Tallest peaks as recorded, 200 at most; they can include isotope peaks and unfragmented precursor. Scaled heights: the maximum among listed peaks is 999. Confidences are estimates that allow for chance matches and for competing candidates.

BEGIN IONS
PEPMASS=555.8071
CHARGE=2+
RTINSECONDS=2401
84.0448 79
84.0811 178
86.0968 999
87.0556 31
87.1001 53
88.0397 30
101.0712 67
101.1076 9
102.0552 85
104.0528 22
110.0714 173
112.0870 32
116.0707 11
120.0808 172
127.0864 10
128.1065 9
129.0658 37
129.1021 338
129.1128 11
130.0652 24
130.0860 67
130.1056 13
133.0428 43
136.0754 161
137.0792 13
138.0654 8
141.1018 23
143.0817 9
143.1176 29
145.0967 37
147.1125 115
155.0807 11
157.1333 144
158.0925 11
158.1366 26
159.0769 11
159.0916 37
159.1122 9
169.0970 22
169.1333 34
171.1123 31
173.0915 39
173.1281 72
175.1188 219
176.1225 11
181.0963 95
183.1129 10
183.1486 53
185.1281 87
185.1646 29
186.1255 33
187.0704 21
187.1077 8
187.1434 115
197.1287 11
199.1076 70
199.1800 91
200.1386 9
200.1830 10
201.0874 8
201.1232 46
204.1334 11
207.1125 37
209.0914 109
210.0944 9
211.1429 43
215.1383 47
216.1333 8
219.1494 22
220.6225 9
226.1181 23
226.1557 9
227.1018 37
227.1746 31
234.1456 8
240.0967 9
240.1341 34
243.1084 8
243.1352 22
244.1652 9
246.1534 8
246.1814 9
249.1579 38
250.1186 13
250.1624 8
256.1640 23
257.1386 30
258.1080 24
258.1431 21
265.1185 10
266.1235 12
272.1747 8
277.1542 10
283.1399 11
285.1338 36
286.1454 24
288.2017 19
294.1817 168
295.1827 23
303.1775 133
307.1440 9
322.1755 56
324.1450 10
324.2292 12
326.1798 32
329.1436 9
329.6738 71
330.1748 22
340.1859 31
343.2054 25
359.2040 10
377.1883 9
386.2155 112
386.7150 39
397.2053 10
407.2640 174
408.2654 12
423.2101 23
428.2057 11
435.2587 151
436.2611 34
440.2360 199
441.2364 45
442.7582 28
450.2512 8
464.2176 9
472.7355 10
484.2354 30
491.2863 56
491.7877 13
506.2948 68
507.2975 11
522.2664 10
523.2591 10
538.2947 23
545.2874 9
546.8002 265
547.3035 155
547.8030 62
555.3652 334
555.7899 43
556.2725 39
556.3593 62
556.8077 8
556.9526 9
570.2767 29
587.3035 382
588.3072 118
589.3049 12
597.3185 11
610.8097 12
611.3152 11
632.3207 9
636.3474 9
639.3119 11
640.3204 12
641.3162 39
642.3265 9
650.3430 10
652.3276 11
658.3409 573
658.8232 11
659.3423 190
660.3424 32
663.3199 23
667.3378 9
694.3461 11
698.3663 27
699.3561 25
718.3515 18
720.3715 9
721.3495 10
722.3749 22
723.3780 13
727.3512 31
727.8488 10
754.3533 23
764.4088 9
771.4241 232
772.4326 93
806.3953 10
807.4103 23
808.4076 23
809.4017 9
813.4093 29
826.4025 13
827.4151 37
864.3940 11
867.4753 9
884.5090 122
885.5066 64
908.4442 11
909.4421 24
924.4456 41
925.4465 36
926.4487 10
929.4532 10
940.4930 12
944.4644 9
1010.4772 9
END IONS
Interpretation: EPLLAFHQR
Assignment confidence: 0.99
Lower-ranked matches: none close
Modified residues: none
Elemental formula: C51H79N15O13
Explained intensity: 60%
Organism: Nasonia vitripennis
Measured neutral mass: 1109.600 Da
Order taken from the database: none
Ion assignments: 84.0448 E-H2O immonium, 86.0968 L/I immonium, 87.1001 L/I immonium 13C, 101.0712 Q immonium, 102.0552 a(1), 110.0714 H immonium, 112.0870 R-NH3 immonium, 120.0808 F immonium, 129.1128 R immonium, 157.1333 internal-LA-CO, 158.0925 y(1)-NH3, 158.1366 internal-LA-CO 13C, 175.1188 y(1), 176.1225 y(1) 13C, 183.1486 internal-PL-CO, 185.1281 internal-LA, 199.1076 a(2), 199.1800 internal-LL-CO, 200.1830 internal-LL-CO 13C, 209.0914 b(2)-H2O, 210.0944 b(2)-H2O 13C, 211.1429 internal-PL, 227.1018 b(2), 227.1746 internal-LL, 257.1386 internal-FH-CO, 266.1235 internal-HQ, 285.1338 internal-FH, 303.1775 y(2), 322.1755 b(3)-H2O, 324.2292 internal-PLL, 329.6738 y(5)++, 330.1748 y(5)++ 13C, 340.1859 b(3), 386.2155 y(6)++, 386.7150 y(6)++ 13C, 423.2101 y(3)-NH3, 435.2587 b(4)-H2O, 436.2611 b(4)-H2O 13C, 440.2360 y(3), 441.2364 y(3) 13C, 442.7582 y(7)++, 491.2863 y(8)++, 491.7877 y(8)++ 13C, 506.2948 b(5)-H2O, 507.2975 b(5)-H2O 13C, 546.8002 prec-H2O++, 547.3035 prec-H2O++ 13C, 547.8030 prec-H2O++ 13C2, 570.2767 y(4)-NH3, 587.3035 y(4), 588.3072 y(4) 13C, 589.3049 y(4) 13C2, 641.3162 y(5)-NH3, 658.3409 y(5), 659.3423 y(5) 13C, 660.3424 y(5) 13C2, 771.4241 y(6), 772.4326 y(6) 13C, 867.4753 y(7)-NH3, 884.5090 y(7), 885.5066 y(7) 13C

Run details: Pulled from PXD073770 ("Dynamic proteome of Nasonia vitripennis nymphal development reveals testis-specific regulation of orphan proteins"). organism=Nasonia vitripennis. Enzymatic digestion was performed using trypsin. The data come from Q Exactive HF.